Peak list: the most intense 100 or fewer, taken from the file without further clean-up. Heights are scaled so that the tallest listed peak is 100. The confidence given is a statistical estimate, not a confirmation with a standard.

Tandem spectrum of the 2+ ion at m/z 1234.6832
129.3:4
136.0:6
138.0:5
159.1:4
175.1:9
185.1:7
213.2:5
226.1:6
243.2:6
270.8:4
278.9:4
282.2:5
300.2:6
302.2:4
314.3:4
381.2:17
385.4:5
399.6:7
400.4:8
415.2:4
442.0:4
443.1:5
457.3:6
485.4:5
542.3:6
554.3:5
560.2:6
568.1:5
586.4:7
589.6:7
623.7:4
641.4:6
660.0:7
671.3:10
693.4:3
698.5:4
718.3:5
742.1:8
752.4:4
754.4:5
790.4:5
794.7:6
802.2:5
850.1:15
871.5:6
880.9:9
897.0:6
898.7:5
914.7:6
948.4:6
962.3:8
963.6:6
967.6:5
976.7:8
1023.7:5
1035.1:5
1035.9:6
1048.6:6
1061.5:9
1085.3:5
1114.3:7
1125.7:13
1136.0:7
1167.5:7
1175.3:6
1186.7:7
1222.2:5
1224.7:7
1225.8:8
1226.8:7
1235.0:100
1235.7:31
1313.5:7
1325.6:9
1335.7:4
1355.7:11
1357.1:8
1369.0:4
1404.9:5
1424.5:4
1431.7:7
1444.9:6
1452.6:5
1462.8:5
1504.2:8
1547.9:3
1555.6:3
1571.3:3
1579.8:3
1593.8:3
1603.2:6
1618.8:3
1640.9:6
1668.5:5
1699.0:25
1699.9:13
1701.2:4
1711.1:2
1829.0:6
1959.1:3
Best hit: VVTVLEEPFVMVAENILGQPKR (very strong, 99%)
PTMs: none | Chemical formula: C112H186N28O32S | Share of listed intensity explained: 23% | Backbone bonds with an ion: 9 of 21 | Protein match: Glutamate receptor ionotropic, delta-1 (Grid1, Q61627) | Organism: Mus musculus | Neutral mass: 2467.352 Da | Order not fixed by the main ion series: V1-T3, V4-E6, P8-V10, A13-I16, L17-Q19, P20-K21
Assigned peaks:
ion	m/z
y1+	175.1
b3-H2O+	282.2
b3+	300.2
b4-H2O+	381.2
y3+	400.4
b6+	641.4
y6+	698.5
b7-H2O+	752.4
y15++	850.1
y16++	914.7
y19++	1085.3
y10+	1125.7
y11+	1224.7
precursor-H2O++	1225.8
y12+	1355.7
b15-NH3+	1640.9
y15+	1699.0
y15+ 13C	1699.9

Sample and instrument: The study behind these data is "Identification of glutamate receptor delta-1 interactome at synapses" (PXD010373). Organism: Mus musculus. Experimental condition: strain: Swiss; material: brain synaptic membrane fraction; time: postnatal day 15; extract: immunoprecipitation, on-bead tryptic digest. The digest was prepared with trypsin. Instrument: Orbitrap Fusion Lumos, HCD. MS2 resolution: low (0.5 m/z tolerance).